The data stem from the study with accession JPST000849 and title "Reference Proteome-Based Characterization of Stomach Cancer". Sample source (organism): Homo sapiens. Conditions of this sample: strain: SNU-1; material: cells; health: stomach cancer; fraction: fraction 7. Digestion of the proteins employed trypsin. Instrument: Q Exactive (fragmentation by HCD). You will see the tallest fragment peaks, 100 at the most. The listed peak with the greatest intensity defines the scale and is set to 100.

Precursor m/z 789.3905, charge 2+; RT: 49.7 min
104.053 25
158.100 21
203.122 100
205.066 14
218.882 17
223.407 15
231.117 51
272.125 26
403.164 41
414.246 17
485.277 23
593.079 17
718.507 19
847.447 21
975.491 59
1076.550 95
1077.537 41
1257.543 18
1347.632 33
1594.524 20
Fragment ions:
y4: 414.246
y5 +A: 485.277
y8 +QAY: 847.447
y10 +GA: 975.491
y11 +T: 1076.550
b2 +MV: 231.117
b4 +GD: 403.164
a2: 203.122
int. VGD: 272.125
immonium M: 104.053
Peptide call: MVGDVTGAQAYASTAK(+8) - 90%
Modifications: a heavy SILAC label on K16 | Calculated monoisotopic mass: 1576.7647 Da | Mass error: +1.1 ppm | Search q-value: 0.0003